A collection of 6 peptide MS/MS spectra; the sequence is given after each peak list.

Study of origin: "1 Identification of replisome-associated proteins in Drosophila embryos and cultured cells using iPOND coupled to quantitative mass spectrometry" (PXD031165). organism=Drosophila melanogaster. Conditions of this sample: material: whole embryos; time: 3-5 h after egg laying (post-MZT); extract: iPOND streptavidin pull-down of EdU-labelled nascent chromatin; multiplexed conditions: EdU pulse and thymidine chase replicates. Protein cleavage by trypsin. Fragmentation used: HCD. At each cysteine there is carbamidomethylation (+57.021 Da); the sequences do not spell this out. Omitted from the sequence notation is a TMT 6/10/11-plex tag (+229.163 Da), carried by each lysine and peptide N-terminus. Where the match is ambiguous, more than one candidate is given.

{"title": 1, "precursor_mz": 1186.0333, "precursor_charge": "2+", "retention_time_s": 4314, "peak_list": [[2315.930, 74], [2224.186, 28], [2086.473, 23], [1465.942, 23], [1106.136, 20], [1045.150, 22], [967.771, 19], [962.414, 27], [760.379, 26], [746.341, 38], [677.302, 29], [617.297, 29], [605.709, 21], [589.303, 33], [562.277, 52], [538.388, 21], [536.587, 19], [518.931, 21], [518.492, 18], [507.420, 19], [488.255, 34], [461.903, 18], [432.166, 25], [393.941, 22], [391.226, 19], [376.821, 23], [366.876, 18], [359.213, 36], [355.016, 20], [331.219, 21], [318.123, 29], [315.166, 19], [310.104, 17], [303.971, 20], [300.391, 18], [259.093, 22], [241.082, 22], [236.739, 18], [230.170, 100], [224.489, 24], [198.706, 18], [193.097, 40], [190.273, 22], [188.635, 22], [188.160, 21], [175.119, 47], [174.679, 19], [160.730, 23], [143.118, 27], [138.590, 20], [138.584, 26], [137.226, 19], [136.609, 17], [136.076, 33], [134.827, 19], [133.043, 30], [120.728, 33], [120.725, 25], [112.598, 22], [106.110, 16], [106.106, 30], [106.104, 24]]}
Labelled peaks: 175.119 [y1 +R] | 562.277 [y5] | 677.302 [y6 +D] | 359.213 [b1 +E] | 488.255 [b2 +E] | 617.297 [b3 +E] | 746.341 [b4 +E] | 962.414 [b6 +ES] | 318.123 [y2-NH3] | 432.166 [y4-NH3] | 331.219 [a1] | 589.303 [a3] | 315.166 [int. SLN] | 133.043 [Imm-C(cam)] | 136.076 [Imm-Y] | 230.170 [whole tag]
Putative peptide: EEEEESLNAVGYDDIGGCR
How sure: 0.90
Precursor error: +1.5 ppm; Stretches of unproven order: E5-S6, L7-D13, I15-C18

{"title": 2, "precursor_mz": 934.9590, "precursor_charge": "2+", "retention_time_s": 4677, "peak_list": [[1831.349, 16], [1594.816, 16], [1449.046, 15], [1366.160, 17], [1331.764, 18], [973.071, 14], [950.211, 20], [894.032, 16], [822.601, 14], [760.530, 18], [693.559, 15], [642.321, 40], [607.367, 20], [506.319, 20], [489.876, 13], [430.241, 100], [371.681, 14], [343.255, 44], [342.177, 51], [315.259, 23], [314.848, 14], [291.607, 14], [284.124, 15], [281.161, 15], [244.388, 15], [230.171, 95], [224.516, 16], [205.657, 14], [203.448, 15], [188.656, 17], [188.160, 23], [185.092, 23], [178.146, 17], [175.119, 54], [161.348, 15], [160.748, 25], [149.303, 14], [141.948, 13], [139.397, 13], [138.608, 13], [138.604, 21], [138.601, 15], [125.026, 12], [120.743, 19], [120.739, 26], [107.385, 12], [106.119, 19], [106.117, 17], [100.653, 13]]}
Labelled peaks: 175.119 [y1 +R] | 430.241 [y4 +APS] | 642.321 [y6 +PD] | 343.255 [b1 +L] | 506.319 [b2 +Y] | 607.367 [b3 +T] | 342.177 [y3-NH3] | 315.259 [a1] | 284.124 [int. PDA] | 230.171 [whole tag]
Putative peptide: LYTLCMTDPDAPSR
How sure: 0.90
Precursor error: +1.2 ppm; Taxon: Drosophila melanogaster; Stretches of unproven order: L4-D8, P9-D10, A11-S13

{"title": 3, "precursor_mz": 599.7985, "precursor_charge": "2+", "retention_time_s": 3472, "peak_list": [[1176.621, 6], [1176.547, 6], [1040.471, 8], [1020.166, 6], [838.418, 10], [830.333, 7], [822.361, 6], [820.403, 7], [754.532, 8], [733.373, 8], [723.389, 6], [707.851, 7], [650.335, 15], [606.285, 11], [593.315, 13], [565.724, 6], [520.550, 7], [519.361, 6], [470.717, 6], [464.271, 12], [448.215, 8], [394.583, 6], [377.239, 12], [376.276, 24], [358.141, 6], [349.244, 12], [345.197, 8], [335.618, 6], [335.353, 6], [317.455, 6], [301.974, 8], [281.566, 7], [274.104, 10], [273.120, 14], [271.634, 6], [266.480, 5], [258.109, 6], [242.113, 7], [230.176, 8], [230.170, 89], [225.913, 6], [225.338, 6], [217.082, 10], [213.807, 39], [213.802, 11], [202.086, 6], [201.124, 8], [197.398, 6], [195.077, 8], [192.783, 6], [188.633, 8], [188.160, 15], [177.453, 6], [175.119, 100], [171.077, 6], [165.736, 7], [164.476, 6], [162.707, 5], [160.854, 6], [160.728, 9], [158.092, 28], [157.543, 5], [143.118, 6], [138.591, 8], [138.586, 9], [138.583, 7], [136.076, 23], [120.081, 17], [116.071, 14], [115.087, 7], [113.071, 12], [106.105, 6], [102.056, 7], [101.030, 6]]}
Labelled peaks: 175.119 [y1 +R] | 448.215 [y4 +SAD] | 606.285 [y6 +GT] | 822.361 [y8 +SE] | 377.239 [b1 +F] | 464.271 [b2 +S] | 593.315 [b3 +E] | 650.335 [b4 +G] | 838.418 [b6 +TS] | 158.092 [y1-NH3] | 273.120 [y2-NH3] | 733.373 [b5-H2O] | 820.403 [b6-H2O] | 349.244 [a1] | 274.104 [int. SEG] | 102.056 [Imm-E] | 120.081 [Imm-F] | 230.170 [whole tag]
Putative peptide: FSEGTSADR
How sure: 0.99
Precursor error: -0.4 ppm; Stretches of unproven order: A7-D8

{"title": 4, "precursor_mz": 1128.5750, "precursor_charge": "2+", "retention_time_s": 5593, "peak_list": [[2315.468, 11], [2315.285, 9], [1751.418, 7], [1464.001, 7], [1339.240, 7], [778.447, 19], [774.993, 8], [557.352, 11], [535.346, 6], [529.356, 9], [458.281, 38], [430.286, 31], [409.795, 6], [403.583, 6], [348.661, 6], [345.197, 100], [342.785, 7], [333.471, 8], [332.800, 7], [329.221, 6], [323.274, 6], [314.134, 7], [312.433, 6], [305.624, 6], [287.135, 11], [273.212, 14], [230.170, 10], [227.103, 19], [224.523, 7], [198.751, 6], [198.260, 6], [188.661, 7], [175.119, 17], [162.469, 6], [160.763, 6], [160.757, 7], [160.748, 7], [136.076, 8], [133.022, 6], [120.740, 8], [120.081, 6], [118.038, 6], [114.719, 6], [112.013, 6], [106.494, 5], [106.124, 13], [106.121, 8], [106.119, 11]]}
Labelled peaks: 175.119 [y1 +R] | 778.447 [y6] | 345.197 [b1 +D] | 458.281 [b2 +L] | 557.352 [b3 +V] | 287.135 [y2-NH3] | 430.286 [a2] | 529.356 [a3] | 227.103 [int. PE] | 314.134 [int. PES] | 120.081 [Imm-F] | 136.076 [Imm-Y] | 230.170 [whole tag]
Putative peptide: DLVPESQAYMDLLTFER
How sure: 0.90
Precursor error: +0.3 ppm; Taxon: Drosophila melanogaster; Stretches of unproven order: P4-D11, L12-E16

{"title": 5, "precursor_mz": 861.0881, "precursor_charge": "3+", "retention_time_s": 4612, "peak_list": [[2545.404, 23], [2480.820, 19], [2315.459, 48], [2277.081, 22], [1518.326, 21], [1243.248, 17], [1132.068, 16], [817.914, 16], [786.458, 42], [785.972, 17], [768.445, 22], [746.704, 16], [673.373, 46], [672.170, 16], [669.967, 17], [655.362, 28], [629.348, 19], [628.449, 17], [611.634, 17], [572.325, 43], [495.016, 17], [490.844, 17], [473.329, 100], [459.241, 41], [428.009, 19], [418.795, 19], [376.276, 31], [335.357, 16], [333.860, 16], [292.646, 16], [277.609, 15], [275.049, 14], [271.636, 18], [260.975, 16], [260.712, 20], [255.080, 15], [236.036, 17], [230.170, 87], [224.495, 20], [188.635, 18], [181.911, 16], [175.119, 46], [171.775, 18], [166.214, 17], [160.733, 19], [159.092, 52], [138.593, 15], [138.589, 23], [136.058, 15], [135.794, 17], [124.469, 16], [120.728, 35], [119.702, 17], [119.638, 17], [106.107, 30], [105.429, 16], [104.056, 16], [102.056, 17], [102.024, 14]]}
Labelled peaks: 376.276 [y1 +K] | 473.329 [y2 +P] | 459.241 [b2 +DN] | 572.325 [b3 +L] | 673.373 [b4 +T] | 786.458 [b5 +L] | 655.362 [b4-H2O] | 768.445 [b5-H2O] | 102.056 [Imm-E] | 159.092 [Imm-W] | 230.170 [whole tag]
Putative peptide: DNLTLWTSDM(+15.99)QAEGDGEPK
How sure: 0.90
Precursor error: +0.2 ppm; Taxon: Drosophila melanogaster; Stretches of unproven order: D1-N2, W6-E17

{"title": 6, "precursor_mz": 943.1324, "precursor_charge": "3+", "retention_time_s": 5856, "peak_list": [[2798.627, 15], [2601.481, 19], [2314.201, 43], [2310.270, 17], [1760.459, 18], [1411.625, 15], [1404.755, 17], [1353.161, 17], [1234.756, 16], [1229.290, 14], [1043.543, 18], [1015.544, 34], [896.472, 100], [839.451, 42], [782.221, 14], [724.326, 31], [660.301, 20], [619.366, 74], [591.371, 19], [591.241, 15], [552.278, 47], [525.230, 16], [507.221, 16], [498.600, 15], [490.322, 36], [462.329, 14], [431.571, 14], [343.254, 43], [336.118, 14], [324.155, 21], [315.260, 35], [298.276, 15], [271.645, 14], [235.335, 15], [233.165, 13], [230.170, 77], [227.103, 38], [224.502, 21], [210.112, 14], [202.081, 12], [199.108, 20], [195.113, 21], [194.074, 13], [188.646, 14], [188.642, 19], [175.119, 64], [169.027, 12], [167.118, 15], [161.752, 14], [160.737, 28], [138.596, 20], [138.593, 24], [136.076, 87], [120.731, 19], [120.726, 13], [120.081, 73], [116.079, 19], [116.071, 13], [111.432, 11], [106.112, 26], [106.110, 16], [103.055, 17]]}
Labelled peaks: 175.119 [y1 +R] | 195.113 [y3 2+ +VD] | 552.278 [y4 +Y] | 724.326 [y6 +GD] | 343.254 [b1 +L] | 490.322 [b2 +F] | 619.366 [b3 +E] | 839.451 [b5 +YG] | 896.472 [b6 +G] | 1043.543 [b7 +F] | 315.260 [a1] | 462.329 [a2] | 591.371 [a3] | 1015.544 [a7] | 199.108 [int. PE-CO] | 202.081 [int. SN] | 227.103 [int. PE] | 324.155 [int. PPE] | 336.118 [int. GDY] | 525.230 [int. PPESN] | 591.241 [int. PESNY] | 120.081 [Imm-F] | 136.076 [Imm-Y] | 230.170 [whole tag]
Putative peptide: LFEYGGFPPESNYLFLGDYVDR
How sure: 0.90
Precursor error: +0.3 ppm; Stretches of unproven order: Y4-G5, P8-L16, G17-D18, V20-D21